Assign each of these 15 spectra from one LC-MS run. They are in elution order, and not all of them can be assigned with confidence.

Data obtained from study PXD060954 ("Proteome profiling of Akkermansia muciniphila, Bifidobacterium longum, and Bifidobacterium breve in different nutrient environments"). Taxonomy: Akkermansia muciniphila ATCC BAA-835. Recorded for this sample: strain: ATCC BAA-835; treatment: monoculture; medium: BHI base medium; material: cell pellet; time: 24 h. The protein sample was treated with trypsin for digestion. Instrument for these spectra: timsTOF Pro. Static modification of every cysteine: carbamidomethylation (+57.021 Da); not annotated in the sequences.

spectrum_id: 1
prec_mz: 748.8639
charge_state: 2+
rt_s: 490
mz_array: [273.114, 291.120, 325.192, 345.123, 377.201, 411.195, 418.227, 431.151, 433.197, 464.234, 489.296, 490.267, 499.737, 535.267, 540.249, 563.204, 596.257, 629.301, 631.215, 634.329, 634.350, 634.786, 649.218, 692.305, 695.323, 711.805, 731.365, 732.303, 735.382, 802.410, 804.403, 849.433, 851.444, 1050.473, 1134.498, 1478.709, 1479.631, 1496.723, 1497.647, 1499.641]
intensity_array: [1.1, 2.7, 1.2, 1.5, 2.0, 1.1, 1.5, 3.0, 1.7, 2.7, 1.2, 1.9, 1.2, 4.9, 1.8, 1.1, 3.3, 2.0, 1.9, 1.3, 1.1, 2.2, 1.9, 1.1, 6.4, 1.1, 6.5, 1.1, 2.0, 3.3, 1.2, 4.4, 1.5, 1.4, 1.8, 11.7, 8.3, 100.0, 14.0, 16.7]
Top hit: HH(+15.99)AAYVAGANAAAEK [outside chance, 20%] or H(+15.99)HAAYVAGANAAAEK [outside chance, 20%]
Assigned peaks for the leading candidate:
b2-H2O+: 273.114
b2+: 291.120
y4+: 418.227
b4+: 433.197
b11++: 540.249
b5+: 596.257
b6+: 695.323
y8+: 731.365
y9+: 802.410
p+: 1496.723

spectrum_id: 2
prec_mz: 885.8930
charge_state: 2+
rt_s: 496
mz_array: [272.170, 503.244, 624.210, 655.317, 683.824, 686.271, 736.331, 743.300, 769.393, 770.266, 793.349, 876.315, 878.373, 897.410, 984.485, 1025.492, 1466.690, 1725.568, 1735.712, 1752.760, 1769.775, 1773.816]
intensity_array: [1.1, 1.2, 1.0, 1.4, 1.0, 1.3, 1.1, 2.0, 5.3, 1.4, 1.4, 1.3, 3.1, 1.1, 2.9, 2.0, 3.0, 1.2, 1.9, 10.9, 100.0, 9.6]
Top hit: WN(+0.98)NNQEGGTPQNSAPR [outside chance, 20%] or WNN(+0.98)NQEGGTPQNSAPR [outside chance, 20%] or WNNN(+0.98)QEGGTPQNSAPR [outside chance, 15%]
Assigned peaks for the leading candidate:
y2+: 272.170
y6-NH3+: 655.317
y7+: 769.393
b6-NH3+: 770.266
y10+: 984.485

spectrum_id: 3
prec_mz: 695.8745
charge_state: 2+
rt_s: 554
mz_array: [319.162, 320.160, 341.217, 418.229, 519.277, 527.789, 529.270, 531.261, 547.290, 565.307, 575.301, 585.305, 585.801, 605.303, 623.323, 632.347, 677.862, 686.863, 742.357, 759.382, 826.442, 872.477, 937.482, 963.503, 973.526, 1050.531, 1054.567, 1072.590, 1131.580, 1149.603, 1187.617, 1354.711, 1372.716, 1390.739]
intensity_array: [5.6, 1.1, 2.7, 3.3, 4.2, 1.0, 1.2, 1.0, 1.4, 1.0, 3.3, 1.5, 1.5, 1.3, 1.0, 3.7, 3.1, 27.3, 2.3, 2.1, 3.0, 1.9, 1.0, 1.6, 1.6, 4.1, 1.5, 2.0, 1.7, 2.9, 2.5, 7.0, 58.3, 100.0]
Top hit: QLVSHGHITVN(+0.98)GK [secure, 98%]
Assigned peaks:
y3+: 319.162
b3+: 341.217
y4+: 418.229
y5+: 519.277
b10-H2O++: 527.789
b5-H2O+: 547.290
b5+: 565.307
y11++: 575.301
b11-H2O++: 585.305
b11-NH3++: 585.801
b6-NH3+: 605.303
y12-NH3++: 623.323
p-H2O++: 686.863
b7-NH3+: 742.357
b7+: 759.382
y8+: 826.442
b8+: 872.477
y9+: 963.503
b9+: 973.526
y10+: 1050.531
b10-H2O+: 1054.567
b10+: 1072.590
y11-H2O+: 1131.580
y11+: 1149.603
b11+: 1187.617
p+: 1390.739

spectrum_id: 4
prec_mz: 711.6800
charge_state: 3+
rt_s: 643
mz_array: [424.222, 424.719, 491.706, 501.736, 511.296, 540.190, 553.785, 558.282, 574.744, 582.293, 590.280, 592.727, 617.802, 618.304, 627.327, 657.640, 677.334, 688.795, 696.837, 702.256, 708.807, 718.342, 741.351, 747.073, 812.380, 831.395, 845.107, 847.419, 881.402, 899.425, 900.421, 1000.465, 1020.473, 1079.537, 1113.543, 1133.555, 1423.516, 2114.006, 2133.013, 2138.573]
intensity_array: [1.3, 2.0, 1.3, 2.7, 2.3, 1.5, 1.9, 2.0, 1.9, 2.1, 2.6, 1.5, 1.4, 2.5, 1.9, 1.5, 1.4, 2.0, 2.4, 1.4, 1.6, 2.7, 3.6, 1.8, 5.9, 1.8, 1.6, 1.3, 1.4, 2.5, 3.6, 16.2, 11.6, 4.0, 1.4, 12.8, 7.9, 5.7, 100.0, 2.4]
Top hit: KRGEETEW(+3.99)ITSADDHNIK [outside chance, 35%]
Assigned peaks:
b8-H2O++: 501.736
y4+: 511.296
b9-H2O++: 558.282
b5-H2O+: 582.293
b10++: 617.802
b12++: 696.837
y6+: 741.351
y7+: 812.380
y8-H2O+: 881.402
y8+: 899.425
y9+: 1000.465
b8+: 1020.473
y10+: 1113.543
b9+: 1133.555
p+: 2133.013

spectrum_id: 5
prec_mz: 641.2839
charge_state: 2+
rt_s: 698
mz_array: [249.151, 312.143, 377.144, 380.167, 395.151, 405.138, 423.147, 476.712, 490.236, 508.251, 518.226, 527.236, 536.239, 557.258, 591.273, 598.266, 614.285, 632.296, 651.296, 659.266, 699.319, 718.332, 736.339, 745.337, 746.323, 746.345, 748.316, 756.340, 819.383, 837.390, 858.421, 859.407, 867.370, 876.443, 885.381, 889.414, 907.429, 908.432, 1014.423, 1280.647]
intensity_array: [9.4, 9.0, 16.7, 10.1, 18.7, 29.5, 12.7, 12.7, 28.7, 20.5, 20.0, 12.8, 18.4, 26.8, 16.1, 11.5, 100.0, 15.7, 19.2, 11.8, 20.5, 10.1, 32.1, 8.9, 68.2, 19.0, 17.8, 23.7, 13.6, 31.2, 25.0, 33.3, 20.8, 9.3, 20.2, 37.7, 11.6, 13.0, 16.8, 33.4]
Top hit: GDSYIMGSAAN(-17.03)GR [outside chance, 35%]
Assigned peaks:
b4-H2O+: 405.138
b4+: 423.147
b5-H2O+: 518.226
b5+: 536.239
y7-NH3+: 598.266
y8+: 746.323
y9+: 859.407

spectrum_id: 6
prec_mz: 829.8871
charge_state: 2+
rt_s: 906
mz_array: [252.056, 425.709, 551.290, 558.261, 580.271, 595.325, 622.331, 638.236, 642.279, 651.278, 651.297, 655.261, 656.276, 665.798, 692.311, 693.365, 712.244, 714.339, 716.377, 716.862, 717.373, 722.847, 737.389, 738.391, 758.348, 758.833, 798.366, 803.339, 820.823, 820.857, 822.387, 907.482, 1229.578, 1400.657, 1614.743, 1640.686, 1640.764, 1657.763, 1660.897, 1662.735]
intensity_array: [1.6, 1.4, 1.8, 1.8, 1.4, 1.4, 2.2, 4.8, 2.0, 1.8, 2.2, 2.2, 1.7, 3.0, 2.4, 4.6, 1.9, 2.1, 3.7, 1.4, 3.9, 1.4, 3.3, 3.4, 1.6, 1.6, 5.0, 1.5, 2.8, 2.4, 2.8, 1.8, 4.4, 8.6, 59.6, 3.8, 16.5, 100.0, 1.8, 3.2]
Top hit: not identified

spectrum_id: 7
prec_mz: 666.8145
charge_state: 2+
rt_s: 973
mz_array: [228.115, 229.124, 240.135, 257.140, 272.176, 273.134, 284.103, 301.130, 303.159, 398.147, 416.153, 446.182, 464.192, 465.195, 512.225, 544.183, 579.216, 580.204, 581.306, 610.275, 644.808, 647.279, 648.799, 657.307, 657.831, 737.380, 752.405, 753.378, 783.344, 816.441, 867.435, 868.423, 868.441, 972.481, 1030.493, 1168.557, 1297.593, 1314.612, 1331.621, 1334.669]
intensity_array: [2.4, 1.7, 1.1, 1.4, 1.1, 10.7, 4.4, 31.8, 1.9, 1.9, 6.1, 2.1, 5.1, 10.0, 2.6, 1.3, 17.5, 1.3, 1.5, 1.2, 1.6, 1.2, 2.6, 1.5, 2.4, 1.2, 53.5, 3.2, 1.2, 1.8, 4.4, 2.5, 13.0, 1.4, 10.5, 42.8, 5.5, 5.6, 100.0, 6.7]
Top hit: YHYDPGFYLR selected as M+2 [favoured, 70%]
Assigned peaks:
a2+: 273.134
b2+: 301.130
int. HYD: 416.153
b3-H2O+: 446.182
b3+: 464.192
b4+: 579.216
y4-NH3+: 581.306
p-NH3++: 657.307
y6+: 752.405
y7+: 867.435
y7+ iso1: 868.441
y8+: 1030.493

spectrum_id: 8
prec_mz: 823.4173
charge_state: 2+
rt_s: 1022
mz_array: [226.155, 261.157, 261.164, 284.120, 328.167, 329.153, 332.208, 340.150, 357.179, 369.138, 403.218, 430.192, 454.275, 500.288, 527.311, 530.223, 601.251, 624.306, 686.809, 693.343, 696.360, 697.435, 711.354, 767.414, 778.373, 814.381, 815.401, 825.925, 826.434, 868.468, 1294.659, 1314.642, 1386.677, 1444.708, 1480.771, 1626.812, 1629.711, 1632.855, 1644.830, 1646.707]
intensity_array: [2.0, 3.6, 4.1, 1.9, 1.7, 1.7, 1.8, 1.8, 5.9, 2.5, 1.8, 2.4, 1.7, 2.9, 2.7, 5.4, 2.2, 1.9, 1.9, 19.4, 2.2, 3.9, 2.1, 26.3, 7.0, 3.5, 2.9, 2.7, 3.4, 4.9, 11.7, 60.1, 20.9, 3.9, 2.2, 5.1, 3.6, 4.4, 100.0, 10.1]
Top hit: FIAPADYTPGSHLTR [favoured, 75%]
Assigned peaks:
b2+: 261.157
b5+: 500.288
y13++: 693.343
y7+: 767.414
b7+: 778.373
y8+: 868.468
y12+: 1314.642
y14-H2O+: 1480.771

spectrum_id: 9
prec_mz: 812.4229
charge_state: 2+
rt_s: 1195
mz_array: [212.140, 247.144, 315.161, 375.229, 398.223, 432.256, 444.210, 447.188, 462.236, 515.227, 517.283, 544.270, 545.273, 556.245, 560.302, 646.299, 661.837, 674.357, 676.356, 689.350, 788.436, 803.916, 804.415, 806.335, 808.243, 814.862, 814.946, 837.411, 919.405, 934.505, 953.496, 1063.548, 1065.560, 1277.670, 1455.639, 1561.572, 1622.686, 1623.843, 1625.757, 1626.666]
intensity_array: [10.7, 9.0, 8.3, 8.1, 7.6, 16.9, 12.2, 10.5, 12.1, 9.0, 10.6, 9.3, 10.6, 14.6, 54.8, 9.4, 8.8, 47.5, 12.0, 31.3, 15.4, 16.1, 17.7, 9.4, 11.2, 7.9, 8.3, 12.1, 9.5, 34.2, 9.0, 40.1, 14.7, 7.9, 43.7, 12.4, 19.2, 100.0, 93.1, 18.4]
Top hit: FVTNVEFLNQGISR [secure, 99%]
Assigned peaks:
b2+: 247.144
y3+: 375.229
y4+: 432.256
int. TNVE: 444.210
b4+: 462.236
b5-NH3+: 544.270
y6+: 674.357
y12++: 689.350
p-NH3++: 803.916
p-NH3++ iso1: 804.415
b7+: 837.411
y8+: 934.505
y9+: 1063.548
p+: 1623.843

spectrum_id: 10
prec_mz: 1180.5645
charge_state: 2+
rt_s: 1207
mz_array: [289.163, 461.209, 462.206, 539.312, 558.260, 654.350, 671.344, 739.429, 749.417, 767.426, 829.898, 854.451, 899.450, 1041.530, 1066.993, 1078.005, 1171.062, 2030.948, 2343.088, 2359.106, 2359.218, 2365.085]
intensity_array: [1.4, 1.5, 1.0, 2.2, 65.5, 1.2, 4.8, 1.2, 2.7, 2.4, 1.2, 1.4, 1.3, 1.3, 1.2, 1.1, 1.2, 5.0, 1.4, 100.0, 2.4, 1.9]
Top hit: LNTPLDLSADEGM(+15.99)SDLIPGDNR selected as M+1 [probable, 90%]
Assigned peaks:
y2+: 289.163
y4+: 461.209
b5+: 539.312
y5+: 558.260
b6+: 654.350
y6+: 671.344
a7+: 739.429
b7-H2O+: 749.417
b7+: 767.426
b8+: 854.451
y8+: 899.450
p-H2O++: 1171.062
y19+: 2030.948
p+: 2359.106

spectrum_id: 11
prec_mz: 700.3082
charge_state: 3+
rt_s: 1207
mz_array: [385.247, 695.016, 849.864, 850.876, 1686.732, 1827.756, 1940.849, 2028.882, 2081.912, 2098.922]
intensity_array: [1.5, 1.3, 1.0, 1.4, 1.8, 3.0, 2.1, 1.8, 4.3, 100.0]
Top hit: ASLETESFISAASFQDTTR plus a calcium ion in place of two protons (+37.947 Da), site not determined [uncertain, 40%]
Assigned peaks:
y15++: 849.864
y16+: 1827.756
y17+: 1940.849
p+: 2098.922

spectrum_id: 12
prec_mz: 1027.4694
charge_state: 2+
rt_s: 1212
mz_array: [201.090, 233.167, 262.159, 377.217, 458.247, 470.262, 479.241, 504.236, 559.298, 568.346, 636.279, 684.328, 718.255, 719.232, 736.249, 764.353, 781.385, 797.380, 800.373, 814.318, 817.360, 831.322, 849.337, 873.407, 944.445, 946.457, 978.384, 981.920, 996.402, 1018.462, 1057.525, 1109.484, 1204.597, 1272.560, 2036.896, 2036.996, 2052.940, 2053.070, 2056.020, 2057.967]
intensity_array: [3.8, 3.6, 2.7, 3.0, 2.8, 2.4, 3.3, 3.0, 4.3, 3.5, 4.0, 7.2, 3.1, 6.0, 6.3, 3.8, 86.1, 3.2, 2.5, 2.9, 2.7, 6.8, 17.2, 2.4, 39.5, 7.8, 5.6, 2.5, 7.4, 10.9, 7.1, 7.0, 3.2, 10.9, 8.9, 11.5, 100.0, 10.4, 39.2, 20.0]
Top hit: ECSGSTNIFIYPPYNYK selected as M+1 [probable, 90%]
Assigned peaks:
y5+: 684.328
b7-NH3+: 719.232
b7+: 736.249
y6-NH3+: 764.353
y6+: 781.385
b8-H2O+: 831.322
b8+: 849.337
y7+: 944.445
b9-H2O+: 978.384
b9+: 996.402
p-NH3++: 1018.462
y8+: 1057.525
b10+: 1109.484
y9+: 1204.597
b11+: 1272.560

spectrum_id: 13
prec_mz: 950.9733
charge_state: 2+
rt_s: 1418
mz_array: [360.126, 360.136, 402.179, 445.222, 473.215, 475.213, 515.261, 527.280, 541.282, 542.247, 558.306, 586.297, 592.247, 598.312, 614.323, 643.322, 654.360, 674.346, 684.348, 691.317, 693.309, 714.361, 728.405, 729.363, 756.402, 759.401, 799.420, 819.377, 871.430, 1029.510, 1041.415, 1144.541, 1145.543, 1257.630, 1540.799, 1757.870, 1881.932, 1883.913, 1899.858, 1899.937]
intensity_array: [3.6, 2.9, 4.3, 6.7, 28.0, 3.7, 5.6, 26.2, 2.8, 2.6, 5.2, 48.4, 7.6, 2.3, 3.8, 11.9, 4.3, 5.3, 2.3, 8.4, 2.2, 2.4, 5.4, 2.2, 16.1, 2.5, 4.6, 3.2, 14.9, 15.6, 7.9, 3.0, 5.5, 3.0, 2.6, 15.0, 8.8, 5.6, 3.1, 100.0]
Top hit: AACGLLGLDPLQVACEGR selected as M+1 [secure, 99%]
Assigned peaks:
b4+: 360.136
int. ACGL: 402.179
a5+: 445.222
b5+: 473.215
y9++: 515.261
a6+: 558.306
b6+: 586.297
y5+: 592.247
b7+: 643.322
y6+: 691.317
y13++: 714.361
b8+: 756.402
y15++: 799.420
y7+: 819.377
b9+: 871.430
y9+: 1029.510
y10+: 1144.541
y10+ iso1: 1145.543
y11+: 1257.630
y14+: 1540.799
y16+: 1757.870
p+: 1899.937

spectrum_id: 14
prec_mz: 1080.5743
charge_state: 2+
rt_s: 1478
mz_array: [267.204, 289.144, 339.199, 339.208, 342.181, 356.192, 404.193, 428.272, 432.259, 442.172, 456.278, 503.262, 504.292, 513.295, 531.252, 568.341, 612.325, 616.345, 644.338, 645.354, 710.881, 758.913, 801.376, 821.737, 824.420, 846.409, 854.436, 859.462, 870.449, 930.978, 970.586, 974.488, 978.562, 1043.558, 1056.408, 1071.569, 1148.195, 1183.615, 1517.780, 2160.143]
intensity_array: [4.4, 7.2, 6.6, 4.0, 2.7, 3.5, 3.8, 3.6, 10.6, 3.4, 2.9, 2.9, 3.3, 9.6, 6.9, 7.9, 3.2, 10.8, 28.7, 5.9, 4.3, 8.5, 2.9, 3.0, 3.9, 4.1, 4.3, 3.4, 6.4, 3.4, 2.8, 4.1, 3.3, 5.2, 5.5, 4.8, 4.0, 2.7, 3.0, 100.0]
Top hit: VISGVGMPQFTAIQEVASVAR [probable, 90%]
Assigned peaks:
b4-H2O+: 339.199
y4+: 432.259
b5+: 456.278
b6+: 513.295
a7+: 616.345
b7+: 644.338
y14++: 758.913
y15++: 824.420
y8+: 859.462
y18++: 930.978
y19++: 974.488
y10+: 1043.558
p-H2O++: 1071.569
p+: 2160.143

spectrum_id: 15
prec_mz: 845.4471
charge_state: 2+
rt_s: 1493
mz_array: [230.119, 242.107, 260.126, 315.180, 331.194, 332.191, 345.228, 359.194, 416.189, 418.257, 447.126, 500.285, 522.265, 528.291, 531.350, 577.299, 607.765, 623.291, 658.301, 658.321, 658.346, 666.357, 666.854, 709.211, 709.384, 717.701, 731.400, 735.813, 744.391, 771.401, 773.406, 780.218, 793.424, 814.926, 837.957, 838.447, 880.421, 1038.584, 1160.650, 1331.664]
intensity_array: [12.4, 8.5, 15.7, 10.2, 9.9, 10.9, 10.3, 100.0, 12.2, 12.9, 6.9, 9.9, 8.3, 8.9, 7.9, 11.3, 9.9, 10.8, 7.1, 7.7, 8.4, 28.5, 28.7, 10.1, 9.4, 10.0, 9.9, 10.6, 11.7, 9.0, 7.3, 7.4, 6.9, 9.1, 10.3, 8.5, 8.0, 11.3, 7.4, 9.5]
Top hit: TTGVPAMIGAEMILTGK [favoured, 65%]
Assigned peaks:
b3+: 260.126
b4+: 359.194
y5+: 531.350
b7+: 658.321
y13++: 666.357
y13++ iso1: 666.854
y15++: 744.391
b8+: 771.401